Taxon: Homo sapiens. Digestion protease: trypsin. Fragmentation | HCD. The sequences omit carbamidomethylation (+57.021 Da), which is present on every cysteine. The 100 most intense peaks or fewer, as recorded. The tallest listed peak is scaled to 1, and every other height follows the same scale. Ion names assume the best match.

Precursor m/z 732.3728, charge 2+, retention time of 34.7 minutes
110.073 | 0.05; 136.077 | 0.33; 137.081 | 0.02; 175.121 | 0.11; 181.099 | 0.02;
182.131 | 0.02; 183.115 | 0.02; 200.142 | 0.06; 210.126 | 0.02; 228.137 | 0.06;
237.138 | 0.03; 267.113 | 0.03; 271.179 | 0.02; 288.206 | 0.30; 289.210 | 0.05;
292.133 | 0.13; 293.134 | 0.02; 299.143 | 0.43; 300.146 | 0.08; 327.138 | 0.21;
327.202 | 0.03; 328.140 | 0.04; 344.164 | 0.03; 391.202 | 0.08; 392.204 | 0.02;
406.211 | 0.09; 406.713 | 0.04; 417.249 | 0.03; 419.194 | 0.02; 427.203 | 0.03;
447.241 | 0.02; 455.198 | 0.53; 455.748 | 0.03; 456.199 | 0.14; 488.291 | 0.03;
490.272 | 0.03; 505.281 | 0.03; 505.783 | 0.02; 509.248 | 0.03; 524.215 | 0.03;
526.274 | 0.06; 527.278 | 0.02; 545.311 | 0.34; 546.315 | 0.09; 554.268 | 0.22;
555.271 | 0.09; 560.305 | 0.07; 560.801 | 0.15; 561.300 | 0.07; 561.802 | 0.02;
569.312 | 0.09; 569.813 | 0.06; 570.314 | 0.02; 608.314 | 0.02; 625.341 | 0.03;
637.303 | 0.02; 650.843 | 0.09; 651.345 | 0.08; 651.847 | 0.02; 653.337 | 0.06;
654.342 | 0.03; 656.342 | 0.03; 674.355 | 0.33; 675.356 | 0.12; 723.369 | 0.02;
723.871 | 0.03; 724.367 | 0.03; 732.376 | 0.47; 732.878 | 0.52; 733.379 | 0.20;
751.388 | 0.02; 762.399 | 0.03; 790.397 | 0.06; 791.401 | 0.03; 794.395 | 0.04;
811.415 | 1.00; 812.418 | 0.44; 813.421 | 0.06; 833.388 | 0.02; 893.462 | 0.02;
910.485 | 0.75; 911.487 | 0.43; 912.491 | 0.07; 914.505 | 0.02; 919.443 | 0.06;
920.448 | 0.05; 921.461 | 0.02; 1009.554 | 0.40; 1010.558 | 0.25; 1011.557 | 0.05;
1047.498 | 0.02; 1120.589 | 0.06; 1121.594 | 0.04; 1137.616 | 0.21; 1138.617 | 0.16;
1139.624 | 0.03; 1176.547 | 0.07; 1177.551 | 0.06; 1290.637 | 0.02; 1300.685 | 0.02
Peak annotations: 110.073 = imm(H); 136.077 = imm(Y); 137.081 = imm(Y) iso1; 175.121 = y1; 200.142 = int(QV-CO); 228.137 = int(QV); 237.138 = int(VH); 267.113 = int(HE); 271.179 = y2-NH3; 288.206 = y2; 289.210 = y2 iso1; 292.133 = int(YQ); 293.134 = int(YQ) iso1; 299.143 = a2; 300.146 = a2 iso1; 327.138 = b2; 328.140 = b2 iso1; 391.202 = int(YQV); 392.204 = int(YQV) iso1; 406.211 = y7²⁺; 406.713 = y7²⁺ iso1; 417.249 = y3; 427.203 = a3; 455.198 = b3; 455.748 = y8²⁺; 456.199 = b3 iso1; 488.291 = y4; 490.272 = int(YQVV); 505.281 = y9²⁺; 505.783 = y9²⁺ iso1; 526.274 = a4; 527.278 = a4 iso1; 545.311 = y5; 546.315 = y5 iso1; 554.268 = b4; 555.271 = b4 iso1; 560.305 = y10-H2O²⁺; 560.801 = y10-NH3²⁺; 561.300 = y10-NH3²⁺ iso1; 561.802 = y10-NH3²⁺ iso2; 569.312 = y10²⁺; 569.813 = y10²⁺ iso1; 570.314 = y10²⁺ iso2; 625.341 = a5; 650.843 = y11²⁺; 651.345 = y11²⁺ iso1; 651.847 = y11²⁺ iso2; 653.337 = b5; 654.342 = b5 iso1; 656.342 = y6-H2O; 674.355 = y6; 675.356 = y6 iso1; 723.369 = precursor-H2O²⁺; 732.376 = precursor²⁺; 732.878 = precursor²⁺ iso1; 733.379 = precursor²⁺ iso2; 762.399 = a6; 790.397 = b6; 791.401 = b6 iso1; 794.395 = y7-NH3; 811.415 = y7; 812.418 = y7 iso1; 813.421 = y7 iso2; 893.462 = y8-NH3; 910.485 = y8; 911.487 = y8 iso1; 912.491 = y8 iso2; 919.443 = b7; 920.448 = b7 iso1; 1009.554 = y9; 1010.558 = y9 iso1; 1011.557 = y9 iso2; 1047.498 = b9; 1120.589 = y10-NH3; 1121.594 = y10-NH3 iso1; 1137.616 = y10; 1138.617 = y10 iso1; 1139.624 = y10 iso2; 1176.547 = b10; 1177.551 = b10 iso1; 1300.685 = y11
Call: YYQVVHEGAELR, 99%
Modifications: none | Theoretical neutral mass: 1462.7205 Da | Mass error: +7.2 ppm | Cleavages seen: 11 of 11 | Protein match: Tubulin monoglycylase TTLL3 (TTLL3, Q9Y4R7) | Location: 237-248 | Organism: Homo sapiens